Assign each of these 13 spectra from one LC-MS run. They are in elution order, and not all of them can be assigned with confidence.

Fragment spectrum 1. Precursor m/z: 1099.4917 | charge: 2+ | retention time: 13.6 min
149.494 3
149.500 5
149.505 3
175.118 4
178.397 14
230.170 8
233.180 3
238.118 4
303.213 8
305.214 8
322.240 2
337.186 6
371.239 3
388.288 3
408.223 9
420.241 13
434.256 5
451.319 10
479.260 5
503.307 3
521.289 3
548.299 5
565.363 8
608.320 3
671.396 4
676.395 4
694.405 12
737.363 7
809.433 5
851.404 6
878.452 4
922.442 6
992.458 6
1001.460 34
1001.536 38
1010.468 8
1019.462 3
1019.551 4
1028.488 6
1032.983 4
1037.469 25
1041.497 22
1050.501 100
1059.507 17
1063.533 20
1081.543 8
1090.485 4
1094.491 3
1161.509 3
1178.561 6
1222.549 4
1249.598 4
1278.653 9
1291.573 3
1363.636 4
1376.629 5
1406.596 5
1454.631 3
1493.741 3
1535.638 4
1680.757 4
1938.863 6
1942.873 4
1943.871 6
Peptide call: (+304.21)-DTSENADGQS(+79.97)DENK(+304.21) - firm, 99%
Mass error: +0.9 ppm
Share of listed intensity explained: 50%
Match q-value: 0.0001
Interpreted peaks: 305.214 is whole tag | 420.241 is b1 | 451.319 is y1 | 521.289 is b2 | 565.363 is y2 | 608.320 is b3 | 676.395 is y3-H2O | 694.405 is y3 | 737.363 is b4 | 809.433 is y4 | 851.404 is b5 | 878.452 is y5-H3PO4 | 922.442 is b6 | 1019.462 is b7-H2O | 1037.469 is b7 | 1050.501 is parent-H3PO4²⁺ | 1063.533 is y7-H3PO4 | 1090.485 is parent-H2O²⁺ | 1094.491 is b8 | 1161.509 is y7 | 1178.561 is y8-H3PO4 | 1222.549 is b9 | 1249.598 is y9-H3PO4 | 1291.573 is b10-H3PO4 | 1363.636 is y10-H3PO4 | 1406.596 is b11-H3PO4 | 1535.638 is b12-H3PO4 | 1680.757 is y13-H3PO4

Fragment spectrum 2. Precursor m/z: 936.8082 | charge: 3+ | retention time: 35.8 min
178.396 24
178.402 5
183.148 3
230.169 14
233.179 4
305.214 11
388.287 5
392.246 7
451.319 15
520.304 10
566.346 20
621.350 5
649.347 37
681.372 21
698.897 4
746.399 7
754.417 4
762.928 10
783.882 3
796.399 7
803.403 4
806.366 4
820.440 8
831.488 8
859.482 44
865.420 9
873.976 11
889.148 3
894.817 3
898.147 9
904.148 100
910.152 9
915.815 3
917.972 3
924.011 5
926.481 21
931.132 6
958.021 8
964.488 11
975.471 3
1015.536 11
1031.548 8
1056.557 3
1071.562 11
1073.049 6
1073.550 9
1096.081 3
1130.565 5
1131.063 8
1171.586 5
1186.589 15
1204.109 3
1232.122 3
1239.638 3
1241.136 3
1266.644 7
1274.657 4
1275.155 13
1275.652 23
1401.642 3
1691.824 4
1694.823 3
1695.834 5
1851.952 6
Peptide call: (+304.21)-SQEPIPDDQK(+304.21)VS(+79.97)DDDK(+304.21) - firm, 99%
Mass error: -0.7 ppm
Share of listed intensity explained: 72%
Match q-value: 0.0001
Interpreted peaks: 305.214 is whole tag | 392.246 is b1 | 451.319 is y1 | 520.304 is b2 | 566.346 is y2 | 621.350 is a3 | 649.347 is b3 | 681.372 is y3 | 698.897 is y7-H3PO4²⁺ | 746.399 is b4 | 762.928 is y8-H3PO4²⁺ | 796.399 is y4 | 803.403 is y8-NH3²⁺ | 820.440 is y9-H3PO4²⁺ | 831.488 is a5 | 859.482 is b5 | 865.420 is y5-H3PO4 | 873.976 is b10²⁺ | 904.148 is parent-H3PO4³⁺ | 926.481 is y11-H3PO4²⁺ | 931.132 is parent-NH3³⁺ | 958.021 is b12-H3PO4²⁺ | 964.488 is y6-H3PO4 | 975.471 is y11²⁺ | 1015.536 is b13-H3PO4²⁺ | 1031.548 is y13-H3PO4²⁺ | 1071.562 is b7 | 1073.049 is b14-H3PO4²⁺ | 1073.550 is b14-H3PO4²⁺+i | 1130.565 is b15-H3PO4²⁺ | 1131.063 is b15-H3PO4²⁺+i | 1186.589 is b8 | 1851.952 is y11-H3PO4

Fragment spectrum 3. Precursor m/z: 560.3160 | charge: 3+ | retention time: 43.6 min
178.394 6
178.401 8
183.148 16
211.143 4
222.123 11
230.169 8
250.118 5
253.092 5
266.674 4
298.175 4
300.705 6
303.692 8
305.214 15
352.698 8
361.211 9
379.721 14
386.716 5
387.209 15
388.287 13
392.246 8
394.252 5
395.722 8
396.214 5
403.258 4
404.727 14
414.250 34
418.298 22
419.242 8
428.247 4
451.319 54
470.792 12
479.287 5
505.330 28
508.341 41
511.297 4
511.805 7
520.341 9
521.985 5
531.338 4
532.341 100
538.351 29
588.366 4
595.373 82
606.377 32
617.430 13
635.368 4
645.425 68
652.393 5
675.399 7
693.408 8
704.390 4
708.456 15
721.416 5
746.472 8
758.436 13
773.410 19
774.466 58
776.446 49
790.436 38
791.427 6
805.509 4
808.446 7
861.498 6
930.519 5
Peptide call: (+304.21)-SITST(+79.97)PLSGK(+304.21) - good, 95% or (+304.21)-SITS(+79.97)TPLSGK(+304.21) - speculative, 5%
The site of the modification is ambiguous.
Mass error: +3.7 ppm
Share of listed intensity explained: 35%
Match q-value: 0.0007
Interpreted peaks (first sequence): 298.175 is int(PLS) | 305.214 is whole tag | 392.246 is b1 | 394.252 is y5-H2O²⁺ | 403.258 is y5²⁺ | 451.319 is y1 | 505.330 is b2 | 508.341 is y2 | 588.366 is b3-H2O | 595.373 is y3 | 606.377 is b3 | 675.399 is b4-H2O | 693.408 is b4 | 708.456 is y4 | 776.446 is b5-H3PO4 | 805.509 is y5

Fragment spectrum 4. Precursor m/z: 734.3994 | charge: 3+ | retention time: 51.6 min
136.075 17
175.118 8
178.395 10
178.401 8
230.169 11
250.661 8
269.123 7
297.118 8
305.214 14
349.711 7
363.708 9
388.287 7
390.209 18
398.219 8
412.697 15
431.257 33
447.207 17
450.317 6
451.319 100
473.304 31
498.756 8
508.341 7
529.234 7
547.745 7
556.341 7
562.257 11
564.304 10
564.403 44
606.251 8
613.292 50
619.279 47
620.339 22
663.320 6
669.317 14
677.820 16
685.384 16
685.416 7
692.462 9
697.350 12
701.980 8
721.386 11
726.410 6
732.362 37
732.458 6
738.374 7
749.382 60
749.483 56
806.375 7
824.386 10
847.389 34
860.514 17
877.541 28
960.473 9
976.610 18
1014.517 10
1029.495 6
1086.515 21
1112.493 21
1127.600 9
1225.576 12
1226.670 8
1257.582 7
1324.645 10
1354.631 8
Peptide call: (+304.21)-GS(+79.97)PPTSSNIVQGQIK(+304.21) - firm, 99%
Mass error: +0.6 ppm
Share of listed intensity explained: 40%
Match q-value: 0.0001
Interpreted peaks: 305.214 is whole tag | 431.257 is b2-H3PO4 | 451.319 is y1 | 529.234 is b2 | 564.403 is y2 | 692.462 is y3 | 726.410 is b5-H3PO4 | 732.458 is y4-NH3 | 749.483 is y4 | 806.375 is b5-H2O | 824.386 is b5 | 860.514 is y5-NH3 | 877.541 is y5 | 976.610 is y6 | 1014.517 is b8-H3PO4 | 1112.493 is b8 | 1127.600 is b9-H3PO4 | 1225.576 is b9 | 1226.670 is b10-H3PO4 | 1324.645 is b10

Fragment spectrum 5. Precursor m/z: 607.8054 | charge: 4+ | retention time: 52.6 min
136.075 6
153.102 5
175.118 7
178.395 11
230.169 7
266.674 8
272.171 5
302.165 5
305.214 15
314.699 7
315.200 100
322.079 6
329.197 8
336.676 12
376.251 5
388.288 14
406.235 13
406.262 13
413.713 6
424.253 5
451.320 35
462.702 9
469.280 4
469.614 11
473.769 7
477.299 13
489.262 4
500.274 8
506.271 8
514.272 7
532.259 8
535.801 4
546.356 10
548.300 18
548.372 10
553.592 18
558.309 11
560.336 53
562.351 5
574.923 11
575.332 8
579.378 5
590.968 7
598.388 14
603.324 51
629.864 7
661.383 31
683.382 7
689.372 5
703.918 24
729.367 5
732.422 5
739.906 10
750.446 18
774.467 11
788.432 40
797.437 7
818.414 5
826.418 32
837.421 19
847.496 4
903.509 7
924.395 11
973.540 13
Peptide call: (+304.21)-TAT(+79.97)PPGYK(+304.21)PGS(+79.97)PPSFR - firm, 99%
Mass error: +1.6 ppm
Share of listed intensity explained: 45%
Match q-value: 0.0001
Interpreted peaks: 136.075 is Imm-Y | 175.118 is y1 | 302.165 is y5²⁺ | 305.214 is whole tag | 322.079 is int(PGS(+79.97)) | 336.676 is y6-H3PO4²⁺ | 406.262 is b1 | 413.713 is y8-H3PO4²⁺ | 462.702 is y8²⁺ | 477.299 is b2 | 506.271 is y4 | 560.336 is b3-H3PO4 | 590.968 is y13³⁺ | 603.324 is y5 | 629.864 is y9-H3PO4²⁺ | 703.918 is b8-H3PO4²⁺ | 729.367 is y7-H3PO4 | 739.906 is y11-H3PO4²⁺ | 750.446 is int(PGYK(+304.21)) | 788.432 is y12-H3PO4²⁺ | 826.418 is y8-H3PO4 | 837.421 is y12²⁺ | 847.496 is int(PPGYK(+304.21)) | 924.395 is y8

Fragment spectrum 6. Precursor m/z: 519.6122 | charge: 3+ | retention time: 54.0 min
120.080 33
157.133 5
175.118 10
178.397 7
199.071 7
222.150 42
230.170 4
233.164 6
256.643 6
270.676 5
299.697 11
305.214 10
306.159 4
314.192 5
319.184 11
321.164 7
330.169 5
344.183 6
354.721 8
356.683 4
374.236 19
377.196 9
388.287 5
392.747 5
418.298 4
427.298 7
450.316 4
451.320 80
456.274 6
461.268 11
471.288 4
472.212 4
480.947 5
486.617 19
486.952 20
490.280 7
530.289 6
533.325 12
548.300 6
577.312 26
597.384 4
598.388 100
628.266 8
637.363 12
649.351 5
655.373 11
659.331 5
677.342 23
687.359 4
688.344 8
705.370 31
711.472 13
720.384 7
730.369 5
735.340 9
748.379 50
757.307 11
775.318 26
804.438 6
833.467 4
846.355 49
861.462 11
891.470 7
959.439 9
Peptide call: (+304.21)-S(+79.97)SSEALFK(+304.21) - good, 85% or (+304.21)-SS(+79.97)SEALFK(+304.21) - speculative, 10%
The site of the modification is ambiguous.
Mass error: +0.2 ppm
Share of listed intensity explained: 54%
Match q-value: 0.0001
Interpreted peaks (first sequence): 120.080 is Imm-F | 299.697 is y2²⁺ | 305.214 is whole tag | 451.320 is y1 | 461.268 is b2-H3PO4 | 472.212 is b1 | 486.952 is parent-H3PO4³⁺ | 548.300 is b3-H3PO4 | 598.388 is y2 | 628.266 is b3-H2O | 677.342 is b4-H3PO4 | 711.472 is y3 | 748.379 is b5-H3PO4 | 757.307 is b4-H2O | 775.318 is b4 | 846.355 is b5 | 861.462 is b6-H3PO4 | 959.439 is b6

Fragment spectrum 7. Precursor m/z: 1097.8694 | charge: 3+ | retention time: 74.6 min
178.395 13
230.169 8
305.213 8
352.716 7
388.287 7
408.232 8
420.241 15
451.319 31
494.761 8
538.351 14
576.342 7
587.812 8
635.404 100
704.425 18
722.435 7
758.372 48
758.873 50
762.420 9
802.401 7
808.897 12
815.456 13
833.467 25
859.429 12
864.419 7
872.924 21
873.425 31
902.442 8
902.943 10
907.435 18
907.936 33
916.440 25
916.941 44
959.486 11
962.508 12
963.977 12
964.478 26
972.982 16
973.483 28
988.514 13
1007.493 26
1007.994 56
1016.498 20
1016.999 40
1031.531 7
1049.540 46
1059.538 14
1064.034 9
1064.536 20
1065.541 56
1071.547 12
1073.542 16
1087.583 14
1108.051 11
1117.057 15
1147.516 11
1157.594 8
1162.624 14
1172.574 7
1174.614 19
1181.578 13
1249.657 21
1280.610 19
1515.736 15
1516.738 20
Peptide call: (+304.21)-DRWPEVSPEDTQSLSLSEES(+79.97)PSK(+304.21) - firm, 99%
Mass error: +0.7 ppm
Share of listed intensity explained: 80%
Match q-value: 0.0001
Interpreted peaks: 305.213 is whole tag | 352.716 is y4-H3PO4²⁺ | 420.241 is b1 | 451.319 is y1 | 494.761 is b5²⁺ | 538.351 is y2 | 576.342 is b2 | 587.812 is b7²⁺ | 635.404 is y3 | 704.425 is y4-H3PO4 | 758.372 is b10²⁺ | 758.873 is b10²⁺+i | 762.420 is b3 | 802.401 is y4 | 808.897 is b11²⁺ | 833.467 is y5-H3PO4 | 864.419 is b12-NH3²⁺ | 872.924 is b12²⁺ | 873.425 is b12²⁺+i | 907.435 is b13-H2O²⁺ | 907.936 is b13-H2O²⁺+i | 916.440 is b13²⁺ | 916.941 is b13²⁺+i | 962.508 is y6-H3PO4 | 963.977 is b14-H2O²⁺ | 964.478 is b14-NH3²⁺ | 972.982 is b14²⁺ | 973.483 is b14²⁺+i | 988.514 is b5 | 1007.493 is b15-H2O²⁺ | 1007.994 is b15-NH3²⁺ | 1016.498 is b15²⁺ | 1016.999 is b15²⁺+i | 1049.540 is y7-H3PO4 | 1064.034 is b16-H2O²⁺ | 1064.536 is b16-NH3²⁺ | 1087.583 is b6 | 1108.051 is b17-NH3²⁺ | 1147.516 is y7 | 1157.594 is b7-NH3 | 1162.624 is y8-H3PO4 | 1172.574 is b18-NH3²⁺ | 1174.614 is b7 | 1249.657 is y9-H3PO4 | 1515.736 is b10 | 1516.738 is b10+i

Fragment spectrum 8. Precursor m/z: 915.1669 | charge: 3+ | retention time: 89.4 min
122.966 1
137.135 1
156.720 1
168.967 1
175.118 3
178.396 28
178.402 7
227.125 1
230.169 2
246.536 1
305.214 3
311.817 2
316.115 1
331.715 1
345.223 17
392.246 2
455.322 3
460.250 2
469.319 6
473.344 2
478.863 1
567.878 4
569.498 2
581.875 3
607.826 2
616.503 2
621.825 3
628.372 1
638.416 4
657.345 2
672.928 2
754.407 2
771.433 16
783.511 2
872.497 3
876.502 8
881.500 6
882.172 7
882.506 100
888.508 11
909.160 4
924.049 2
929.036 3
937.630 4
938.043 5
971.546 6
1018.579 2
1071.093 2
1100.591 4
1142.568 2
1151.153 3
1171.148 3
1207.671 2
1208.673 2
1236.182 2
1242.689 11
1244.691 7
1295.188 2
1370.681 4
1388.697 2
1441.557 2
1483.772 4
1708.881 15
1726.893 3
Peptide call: (+304.21)-SLK(+304.21)PGALS(+79.97)NSESIPTIDGLR - fair, 80% or (+304.21)-SLK(+304.21)PGALSNS(+79.97)ESIPTIDGLR - speculative, 15%
The site of the modification is ambiguous.
Interpreted peaks (first sequence): 175.118 is y1 | 305.214 is whole tag | 345.223 is y3 | 392.246 is b1 | 460.250 is y4 | 469.319 is b3²⁺ | 581.875 is b6²⁺ | 638.416 is b7²⁺ | 672.928 is b8-H3PO4²⁺ | 754.407 is y7-NH3 | 771.433 is y7 | 881.500 is b12-H3PO4²⁺ | 882.506 is parent-H3PO4³⁺ | 909.160 is parent-H2O³⁺ | 937.630 is b3 | 938.043 is b13-H3PO4²⁺ | 971.546 is y9 | 1071.093 is y18-H3PO4²⁺ | 1100.591 is y10 | 1151.153 is b17-H3PO4²⁺ | 1370.681 is y13-H3PO4 | 1483.772 is y14-H3PO4 | 1708.881 is y17-H3PO4

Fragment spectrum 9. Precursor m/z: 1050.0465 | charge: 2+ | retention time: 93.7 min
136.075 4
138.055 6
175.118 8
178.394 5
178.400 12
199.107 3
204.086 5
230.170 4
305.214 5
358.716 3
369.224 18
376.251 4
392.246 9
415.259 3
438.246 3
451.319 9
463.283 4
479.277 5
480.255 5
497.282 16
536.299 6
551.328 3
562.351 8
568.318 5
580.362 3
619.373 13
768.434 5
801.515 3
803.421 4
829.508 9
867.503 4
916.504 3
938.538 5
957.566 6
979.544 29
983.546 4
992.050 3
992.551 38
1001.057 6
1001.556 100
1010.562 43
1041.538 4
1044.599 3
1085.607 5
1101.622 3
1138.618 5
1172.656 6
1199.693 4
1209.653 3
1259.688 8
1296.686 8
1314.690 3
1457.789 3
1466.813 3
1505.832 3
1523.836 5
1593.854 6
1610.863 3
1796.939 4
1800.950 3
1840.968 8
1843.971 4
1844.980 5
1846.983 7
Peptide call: (+304.21)-SSGPTS(+79.97)LFAVTVAPPGAR - fair, 65% or (+304.21)-SSGPT(+79.97)SLFAVTVAPPGAR - speculative, 35%
The site of the modification is ambiguous.
Interpreted peaks (first sequence): 175.118 is y1 | 305.214 is whole tag | 392.246 is b1 | 479.277 is b2 | 480.255 is y5-NH3 | 497.282 is y5 | 536.299 is b3 | 568.318 is y6 | 768.434 is y8 | 803.421 is b6-H3PO4 | 867.503 is y9 | 916.504 is b7-H3PO4 | 938.538 is y10 | 1001.057 is parent-H3PO4²⁺ | 1041.538 is parent-NH3²⁺ | 1085.607 is y11

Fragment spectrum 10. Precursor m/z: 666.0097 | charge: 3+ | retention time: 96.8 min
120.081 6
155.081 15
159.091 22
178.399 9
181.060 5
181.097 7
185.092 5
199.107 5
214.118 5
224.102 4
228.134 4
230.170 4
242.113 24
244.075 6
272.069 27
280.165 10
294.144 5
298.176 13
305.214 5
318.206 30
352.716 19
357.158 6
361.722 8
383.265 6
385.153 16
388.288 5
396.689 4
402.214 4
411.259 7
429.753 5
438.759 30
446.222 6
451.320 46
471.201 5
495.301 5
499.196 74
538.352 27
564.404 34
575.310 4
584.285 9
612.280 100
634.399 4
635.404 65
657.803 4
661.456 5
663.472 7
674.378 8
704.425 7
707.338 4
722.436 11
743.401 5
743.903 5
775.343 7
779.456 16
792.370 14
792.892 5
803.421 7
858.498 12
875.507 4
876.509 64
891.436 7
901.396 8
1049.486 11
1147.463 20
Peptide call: (+42.01)-S(+79.97)C(+57.02)INLPTVLPGSPSK(+304.21) - firm, 99%
Mass error: -0.0 ppm
Share of listed intensity explained: 71%
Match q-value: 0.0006
Interpreted peaks: 155.081 is int(PG) | 181.097 is int(PT-H2O) | 185.092 is int(SP) | 199.107 is int(PT) | 224.102 is int(PGS-H2O) | 228.134 is int(IN) | 242.113 is int(PGS) | 272.069 is b2-H3PO4 | 280.165 is int(PTV-H2O) | 298.176 is int(PTV) | 305.214 is whole tag | 318.206 is y3²⁺ | 352.716 is y4-H2O²⁺ | 361.722 is y4²⁺ | 385.153 is b3-H3PO4 | 411.259 is int(LPTV) | 429.753 is y6-H2O²⁺ | 438.759 is y6²⁺ | 451.320 is y1 | 495.301 is y7²⁺ | 499.196 is b4-H3PO4 | 538.352 is y2 | 612.280 is b5-H3PO4 | 635.404 is y3 | 704.425 is y4-H2O | 722.436 is y4 | 779.456 is y5 | 858.498 is y6-H2O | 876.509 is y6

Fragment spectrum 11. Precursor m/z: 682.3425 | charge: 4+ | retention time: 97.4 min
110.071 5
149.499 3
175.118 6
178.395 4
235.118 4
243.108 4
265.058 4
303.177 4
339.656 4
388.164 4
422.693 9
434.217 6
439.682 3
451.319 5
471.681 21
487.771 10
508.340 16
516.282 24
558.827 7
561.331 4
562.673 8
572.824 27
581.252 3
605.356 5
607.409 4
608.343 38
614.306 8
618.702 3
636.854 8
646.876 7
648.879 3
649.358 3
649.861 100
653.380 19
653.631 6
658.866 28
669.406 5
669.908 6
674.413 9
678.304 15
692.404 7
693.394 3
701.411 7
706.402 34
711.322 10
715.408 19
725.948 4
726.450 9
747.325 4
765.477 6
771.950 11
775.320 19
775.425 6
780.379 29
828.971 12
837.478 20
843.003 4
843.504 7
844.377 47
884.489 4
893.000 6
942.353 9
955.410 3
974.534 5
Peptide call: (+304.21)-QGAIYHGLATLLNQPS(+79.97)PM(+15.99)MQR - good, 85% or (+304.21)-QGAIYHGLATLLNQPS(+79.97)PMM(+15.99)QR - speculative, 10%
The site of the modification is ambiguous.
Mass error: +0.1 ppm
Share of listed intensity explained: 68%
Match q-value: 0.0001
Interpreted peaks (first sequence): 110.071 is Imm-H | 175.118 is y1 | 243.108 is int(NQ) | 265.058 is int(PS(+79.97)) | 303.177 is y2 | 339.656 is y5²⁺ | 422.693 is y7-H3PO4²⁺ | 434.217 is y3 | 439.682 is y7-CH4SO²⁺ | 471.681 is y7²⁺ | 487.771 is b6²⁺ | 516.282 is b7²⁺ | 561.331 is b3 | 572.824 is b8²⁺ | 581.252 is y4 | 608.343 is b9²⁺ | 614.306 is y5-CH4SO | 649.861 is b10-H2O²⁺ | 658.866 is b10²⁺ | 674.413 is b4 | 678.304 is y5 | 706.402 is b11-H2O²⁺ | 715.408 is b11²⁺ | 747.325 is y6-H3PO4 | 771.950 is b12²⁺ | 828.971 is b13²⁺ | 837.478 is b5 | 844.377 is y7-H3PO4 | 884.489 is b14-NH3²⁺ | 893.000 is b14²⁺ | 942.353 is y7 | 974.534 is b6

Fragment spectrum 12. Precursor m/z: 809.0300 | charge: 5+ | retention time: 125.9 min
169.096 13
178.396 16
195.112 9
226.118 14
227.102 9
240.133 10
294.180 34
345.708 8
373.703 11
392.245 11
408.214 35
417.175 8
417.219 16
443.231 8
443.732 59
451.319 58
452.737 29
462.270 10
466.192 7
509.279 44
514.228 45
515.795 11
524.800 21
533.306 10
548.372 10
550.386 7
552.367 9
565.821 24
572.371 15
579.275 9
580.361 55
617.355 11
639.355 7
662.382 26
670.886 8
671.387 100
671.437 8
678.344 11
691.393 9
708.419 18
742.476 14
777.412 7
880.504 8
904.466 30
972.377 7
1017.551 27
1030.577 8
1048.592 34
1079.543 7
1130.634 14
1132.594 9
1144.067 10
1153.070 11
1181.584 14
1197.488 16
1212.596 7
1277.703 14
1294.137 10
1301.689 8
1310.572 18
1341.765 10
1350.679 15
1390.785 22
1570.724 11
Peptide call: (+304.21)-SPQESALLFIPVHS(+79.97)PSTEGPQLPPVPAATQEK(+304.21) - fair, 80% or (+304.21)-SPQESALLFIPVHSPS(+79.97)TEGPQLPPVPAATQEK(+304.21) - speculative, 15%
The site of the modification is ambiguous.
Interpreted peaks (first sequence): 169.096 is int(PA) | 195.112 is int(PP) | 226.118 is int(PQ) | 240.133 is int(PAA) | 294.180 is int(PPV) | 345.708 is y3-H2O²⁺ | 392.245 is b1 | 451.319 is y1 | 462.270 is int(PPVPA) | 515.795 is y7-H2O²⁺ | 524.800 is y7²⁺ | 533.306 is int(PQLPP) | 565.821 is y8-NH3²⁺ | 580.361 is y2 | 617.355 is b3 | 662.382 is y10-H2O²⁺ | 671.387 is y10²⁺ | 691.393 is y3-NH3 | 708.419 is y3 | 880.504 is y5 | 904.466 is b6 | 1017.551 is b7 | 1030.577 is y7-H2O | 1048.592 is y7 | 1079.543 is b17-H2O²⁺ | 1130.634 is b8 | 1132.594 is b19-H3PO4²⁺ | 1144.067 is b18-H2O²⁺ | 1153.070 is b18²⁺ | 1181.584 is b19²⁺ | 1277.703 is b9 | 1294.137 is b21²⁺ | 1301.689 is b22-H3PO4²⁺ | 1341.765 is y10 | 1350.679 is b22²⁺ | 1390.785 is b10

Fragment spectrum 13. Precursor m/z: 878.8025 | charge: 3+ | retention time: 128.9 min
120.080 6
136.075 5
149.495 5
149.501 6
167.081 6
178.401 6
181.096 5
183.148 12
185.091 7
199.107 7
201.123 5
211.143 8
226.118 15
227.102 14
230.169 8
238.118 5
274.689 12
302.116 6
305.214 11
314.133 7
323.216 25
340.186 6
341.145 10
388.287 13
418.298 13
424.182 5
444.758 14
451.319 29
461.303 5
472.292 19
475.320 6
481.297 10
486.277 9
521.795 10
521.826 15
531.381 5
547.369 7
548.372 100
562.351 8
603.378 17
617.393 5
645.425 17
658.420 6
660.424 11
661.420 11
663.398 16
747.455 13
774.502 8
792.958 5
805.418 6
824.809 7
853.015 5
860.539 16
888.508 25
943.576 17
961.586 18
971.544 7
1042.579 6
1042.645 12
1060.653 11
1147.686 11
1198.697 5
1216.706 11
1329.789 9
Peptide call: (+304.21)-ILESITVSSLM(+15.99)AT(+79.97)PQDPK(+304.21) - firm, 98%
Mass error: -1.0 ppm
Share of listed intensity explained: 56%
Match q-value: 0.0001
Interpreted peaks: 201.123 is int(SI) | 226.118 is int(PQ) | 274.689 is y2²⁺ | 305.214 is whole tag | 341.145 is int(PQD) | 418.298 is b1 | 444.758 is y5²⁺ | 451.319 is y1 | 486.277 is y6-H3PO4²⁺ | 521.795 is y7-H3PO4²⁺ | 531.381 is b2 | 548.372 is y2 | 660.424 is b3 | 663.398 is y3 | 747.455 is b4 | 860.539 is b5 | 888.508 is y5 | 943.576 is b6-H2O | 961.586 is b6 | 971.544 is y6-H3PO4 | 1042.579 is y7-H3PO4 | 1042.645 is b7-H2O | 1060.653 is b7 | 1147.686 is b8 | 1216.706 is b9-H2O | 1329.789 is b10-H2O

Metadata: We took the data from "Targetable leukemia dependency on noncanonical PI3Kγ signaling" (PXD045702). Taxon: Homo sapiens. The study examines the dependency of acute leukemia cells on noncanonical PI3Kγ signaling, including PAK1 as a substrate, and the effects of the PI3Kγ inhibitor eganelisib. These runs are two injections of one TMTpro-18plex multiplexed phosphopeptide-enriched sample, so the conditions are mixed within each run. Urea lysis, reduction/alkylation, LysC/trypsin digestion, TMTpro-18plex labelling, Fe-NTA phosphopeptide enrichment (mini-phos), StageTip desalting; nanoLC on Accucore C18 column, Orbitrap Fusion Lumos with FAIMSpro, high-resolution MS2. Sample details: extract: phosphopeptide enrichment (Fe-NTA). Protease used: trypsin. MS instrument: Orbitrap Fusion Lumos | fragmentation: HCD.